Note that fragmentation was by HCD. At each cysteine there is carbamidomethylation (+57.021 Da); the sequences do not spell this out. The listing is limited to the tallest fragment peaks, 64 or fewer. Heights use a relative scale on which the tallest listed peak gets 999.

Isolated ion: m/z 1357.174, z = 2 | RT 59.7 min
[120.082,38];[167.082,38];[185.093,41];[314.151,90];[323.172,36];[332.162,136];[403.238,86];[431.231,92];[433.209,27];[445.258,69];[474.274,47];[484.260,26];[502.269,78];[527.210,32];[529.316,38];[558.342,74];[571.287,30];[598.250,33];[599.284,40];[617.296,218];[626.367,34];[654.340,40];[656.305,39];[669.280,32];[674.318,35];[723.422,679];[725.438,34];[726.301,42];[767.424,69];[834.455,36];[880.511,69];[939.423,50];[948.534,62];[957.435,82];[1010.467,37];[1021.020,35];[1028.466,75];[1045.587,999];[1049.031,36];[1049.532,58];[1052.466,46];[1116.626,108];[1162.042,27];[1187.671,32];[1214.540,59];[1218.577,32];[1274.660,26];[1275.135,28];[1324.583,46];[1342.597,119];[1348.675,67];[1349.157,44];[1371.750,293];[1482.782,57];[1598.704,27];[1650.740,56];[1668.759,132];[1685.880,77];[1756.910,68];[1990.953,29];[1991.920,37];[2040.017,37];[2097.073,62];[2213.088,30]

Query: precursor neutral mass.
2712.333 Da, obtained as 2 × (m/z − 1.00728).

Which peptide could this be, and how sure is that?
{"PSFVADGPGEAGEQPSAAPPQPPHIIF": 0.99}

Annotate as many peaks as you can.
120.082 immonium F, 167.082 b2-H2O, 185.093 b2, 314.151 b3-H2O, 323.172 internal-PPQ, 332.162 b3, 403.238 a4, 431.231 b4, 433.209 internal-FVAD, 445.258 internal-PPHI, 474.274 a5, 484.260 b5-H2O, 502.269 b5, 529.316 y4, 558.342 internal-PPHII, 599.284 b6-H2O, 617.296 b6, 626.367 y5, 654.340 internal-PPQPPH, 656.305 b7-H2O, 674.318 b7, 723.422 y6, 834.455 y7-NH3, 939.423 b10-H2O, 948.534 y8, 957.435 b10, 1010.467 b11-H2O, 1028.466 b11, 1045.587 y9, 1049.031 y21++, 1049.532 y21++ M+1, 1116.626 y10, 1187.671 y11, 1214.540 b13, 1324.583 b14-H2O, 1342.597 b14, 1371.750 y13, 1482.782 y14-NH3, 1650.740 b18-H2O, 1668.759 b18, 1685.880 y16, 1756.910 y17, 2040.017 y20

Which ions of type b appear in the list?
b2, b3, b4, b5, b6, b7, b10, b11, b13, b14 and b18.

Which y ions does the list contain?
y4, y5, y6, y8, y9, y10, y11, y13, y16, y17, y20 and y21.